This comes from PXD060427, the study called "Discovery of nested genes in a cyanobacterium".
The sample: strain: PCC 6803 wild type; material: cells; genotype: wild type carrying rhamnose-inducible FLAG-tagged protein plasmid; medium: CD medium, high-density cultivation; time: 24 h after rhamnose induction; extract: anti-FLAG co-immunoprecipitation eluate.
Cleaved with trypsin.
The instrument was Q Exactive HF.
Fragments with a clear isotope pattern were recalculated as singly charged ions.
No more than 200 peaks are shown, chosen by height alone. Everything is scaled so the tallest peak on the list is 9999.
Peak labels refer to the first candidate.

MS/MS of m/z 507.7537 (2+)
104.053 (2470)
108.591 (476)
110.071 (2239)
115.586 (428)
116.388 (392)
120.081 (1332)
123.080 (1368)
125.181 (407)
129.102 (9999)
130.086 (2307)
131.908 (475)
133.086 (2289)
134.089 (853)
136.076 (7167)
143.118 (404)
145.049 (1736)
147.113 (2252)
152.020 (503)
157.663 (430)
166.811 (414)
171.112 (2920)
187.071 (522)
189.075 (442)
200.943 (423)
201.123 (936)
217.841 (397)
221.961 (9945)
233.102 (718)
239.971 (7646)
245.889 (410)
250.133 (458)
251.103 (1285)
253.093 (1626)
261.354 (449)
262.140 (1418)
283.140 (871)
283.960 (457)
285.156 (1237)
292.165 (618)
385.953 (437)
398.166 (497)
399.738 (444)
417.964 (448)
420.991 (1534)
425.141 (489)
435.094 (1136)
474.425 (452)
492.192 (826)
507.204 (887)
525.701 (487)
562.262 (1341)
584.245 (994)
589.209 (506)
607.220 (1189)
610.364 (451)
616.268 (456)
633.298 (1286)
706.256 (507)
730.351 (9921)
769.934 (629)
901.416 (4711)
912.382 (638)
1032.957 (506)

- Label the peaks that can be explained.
  129.102 [y1-H2O] | 730.351 [y6] | 901.416 [y8] | 171.112 [b2] | 130.086 [y1-NH3] | 147.113 [y1] | 262.140 [y2] | 562.262 [y4] | 633.298 [y5] | 285.156 [b3] | 584.245 [int(PANWD)] | 283.140 [int(NPA)] | 616.268 [y5-NH3] | 143.118 [a2]

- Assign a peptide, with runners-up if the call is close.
  IGNPANWDK (near certain, 99%)

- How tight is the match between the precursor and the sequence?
  The m/z calculates to 507.7538, so the error is -0.2 ppm.